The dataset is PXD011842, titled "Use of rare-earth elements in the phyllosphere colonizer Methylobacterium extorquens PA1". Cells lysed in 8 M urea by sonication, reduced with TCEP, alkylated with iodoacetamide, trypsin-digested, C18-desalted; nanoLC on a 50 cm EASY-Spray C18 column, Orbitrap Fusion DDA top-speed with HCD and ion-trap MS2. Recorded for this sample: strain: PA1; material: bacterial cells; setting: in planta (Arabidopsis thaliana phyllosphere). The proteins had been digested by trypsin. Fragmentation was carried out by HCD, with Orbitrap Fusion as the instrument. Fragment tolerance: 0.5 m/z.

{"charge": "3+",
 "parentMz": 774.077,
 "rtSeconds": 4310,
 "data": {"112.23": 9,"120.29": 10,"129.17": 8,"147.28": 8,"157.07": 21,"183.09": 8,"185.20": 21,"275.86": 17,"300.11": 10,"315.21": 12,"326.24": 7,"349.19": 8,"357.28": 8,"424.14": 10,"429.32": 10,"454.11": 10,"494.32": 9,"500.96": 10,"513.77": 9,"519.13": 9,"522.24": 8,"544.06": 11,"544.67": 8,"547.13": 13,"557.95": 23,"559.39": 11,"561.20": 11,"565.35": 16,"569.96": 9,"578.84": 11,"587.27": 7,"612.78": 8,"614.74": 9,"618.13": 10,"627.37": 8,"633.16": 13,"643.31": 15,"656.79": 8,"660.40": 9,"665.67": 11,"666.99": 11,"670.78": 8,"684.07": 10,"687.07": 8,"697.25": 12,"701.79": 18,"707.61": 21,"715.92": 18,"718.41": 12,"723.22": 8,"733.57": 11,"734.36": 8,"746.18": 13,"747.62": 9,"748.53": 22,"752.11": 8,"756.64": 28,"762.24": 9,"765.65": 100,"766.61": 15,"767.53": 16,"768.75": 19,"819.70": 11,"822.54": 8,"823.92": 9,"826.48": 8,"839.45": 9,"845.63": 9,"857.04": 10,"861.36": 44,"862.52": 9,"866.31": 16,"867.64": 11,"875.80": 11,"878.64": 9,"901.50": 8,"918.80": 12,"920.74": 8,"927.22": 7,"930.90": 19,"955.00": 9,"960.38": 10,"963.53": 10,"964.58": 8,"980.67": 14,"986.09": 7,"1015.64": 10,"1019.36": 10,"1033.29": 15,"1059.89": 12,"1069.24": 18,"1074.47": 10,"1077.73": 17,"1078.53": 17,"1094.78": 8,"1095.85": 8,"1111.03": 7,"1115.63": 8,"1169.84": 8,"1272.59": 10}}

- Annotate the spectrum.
  - 861.36: y(16)++
- 557.95: b(10)++
- 185.20: b(2)
- 707.61: y(7)
- 1033.29: y(19)++
- 980.67: y(10)
- 918.80: y(17)++
- 614.74: b(11)++
- 147.28: y(1)
- 357.28: y(4)-NH3
- 544.67: y(6)

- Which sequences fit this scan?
  * LAAQTDTRQEILDSAYGLVGAK, firm, 99%

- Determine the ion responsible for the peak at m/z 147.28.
  m/z 147.28 = y(1); the last residue (K), charge 1+.

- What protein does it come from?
  TetR/AcrR family transcriptional regulator (KEC54_25185, A0AAX3WMK7), residues 4 to 25; it is shared, with other genes numbering 1.

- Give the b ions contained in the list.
  b2, b10 and b11.

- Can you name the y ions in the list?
  y1, y6, y7, y10, y16, y17 and y19.